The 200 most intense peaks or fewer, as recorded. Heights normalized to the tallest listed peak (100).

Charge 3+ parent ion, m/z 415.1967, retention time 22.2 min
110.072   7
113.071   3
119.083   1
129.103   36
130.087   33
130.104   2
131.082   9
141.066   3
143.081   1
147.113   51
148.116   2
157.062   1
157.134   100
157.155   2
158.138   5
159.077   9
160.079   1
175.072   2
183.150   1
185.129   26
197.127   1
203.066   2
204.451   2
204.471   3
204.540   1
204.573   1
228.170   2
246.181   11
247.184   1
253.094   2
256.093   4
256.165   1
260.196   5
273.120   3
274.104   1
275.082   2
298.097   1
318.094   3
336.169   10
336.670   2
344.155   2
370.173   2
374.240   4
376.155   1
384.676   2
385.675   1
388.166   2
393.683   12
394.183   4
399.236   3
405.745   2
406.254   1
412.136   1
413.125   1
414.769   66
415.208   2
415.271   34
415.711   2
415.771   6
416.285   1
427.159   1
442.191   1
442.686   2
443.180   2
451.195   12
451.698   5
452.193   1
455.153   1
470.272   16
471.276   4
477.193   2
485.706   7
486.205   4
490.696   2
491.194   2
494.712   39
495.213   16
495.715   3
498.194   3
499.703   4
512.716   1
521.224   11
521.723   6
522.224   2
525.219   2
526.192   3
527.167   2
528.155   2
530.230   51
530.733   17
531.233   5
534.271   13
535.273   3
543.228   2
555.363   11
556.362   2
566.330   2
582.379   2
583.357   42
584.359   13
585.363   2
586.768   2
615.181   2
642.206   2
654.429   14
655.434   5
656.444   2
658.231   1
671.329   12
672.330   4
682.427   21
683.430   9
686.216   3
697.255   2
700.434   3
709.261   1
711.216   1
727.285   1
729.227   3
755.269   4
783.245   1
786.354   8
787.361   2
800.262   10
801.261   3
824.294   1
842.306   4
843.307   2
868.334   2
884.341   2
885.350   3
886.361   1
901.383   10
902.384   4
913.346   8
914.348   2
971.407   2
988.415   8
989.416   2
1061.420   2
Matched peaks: 147.113 [y1]; 260.196 [y2]; 374.240 [y3]; 534.271 [y4]; 671.329 [y5]; 336.169 [y5²⁺]; 786.354 [y6]; 393.683 [y6²⁺]; 901.383 [y7]; 451.195 [y7²⁺]; 988.415 [y8]; 494.712 [y8²⁺]; 530.230 [y9²⁺]; 586.768 [y10²⁺]; 185.129 [b2]; 256.165 [b3]; 129.103 [y1-H2O]; 130.087 [y1-NH3]; 384.676 [y6-H2O²⁺]; 442.191 [y7-H2O²⁺]; 442.686 [y7-NH3²⁺]; 485.706 [y8-H2O²⁺]; 521.224 [y9-H2O²⁺]; 157.134 [a2]; 228.170 [a3]; 131.082 [int. AS-CO]; 141.066 [int. AS-H2O]; 159.077 [int. AS]; 175.072 [int. SD-CO]; 203.066 [int. SD]; 253.094 [int. DH]; 256.093 [int. ASD-H2O]; 274.104 [int. ASD]; 275.082 [int. C(cam)N]; 298.097 [int. HC(cam)]; 318.094 [int. SDD]; 388.166 [int. C(cam)NL]; 413.125 [int. DHC(cam)]; 455.153 [int. SDDH]; 527.167 [int. DHC(cam)N]; 110.072 [H immonium]; 130.104 [y1-H2O iso1]; 148.116 [y1 iso1]; 158.138 [a2 iso1]; 160.079 [int. AS iso1]; 336.670 [y5²⁺ iso1]; 394.183 [y6²⁺ iso1]; 451.698 [y7²⁺ iso1]; 486.205 [y8-H2O²⁺ iso1]; 495.213 [y8²⁺ iso1]; 495.715 [y8²⁺ iso2]; 521.723 [y9-H2O²⁺ iso1]; 522.224 [y9-H2O²⁺ iso2]; 530.733 [y9²⁺ iso1]; 531.233 [y9²⁺ iso2]; 535.273 [y4 iso1]; 672.330 [y5 iso1]; 787.361 [y6 iso1]; 902.384 [y7 iso1]; 989.416 [y8 iso1]
Top hit: ALASDDHC(cam)NLK, probability 99%
Formula: C50H82N16O19S
Bond coverage: 10 of 10
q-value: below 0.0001
From protein: Myomesin-1 (MYOM1, P52179)
Residues: 1612-1622
Protein's organism: Homo sapiens

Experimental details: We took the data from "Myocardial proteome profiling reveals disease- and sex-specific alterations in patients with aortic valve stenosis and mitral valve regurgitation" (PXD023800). Derived from Homo sapiens. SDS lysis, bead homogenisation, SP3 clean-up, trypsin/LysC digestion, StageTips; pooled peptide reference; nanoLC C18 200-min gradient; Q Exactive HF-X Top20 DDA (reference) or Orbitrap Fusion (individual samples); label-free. The sample: run type: pooled QC; method: Q Exactive HF-X, label-free data-dependent acquisition, unfractionated. The protease here was trypsin. Frag. method: HCD.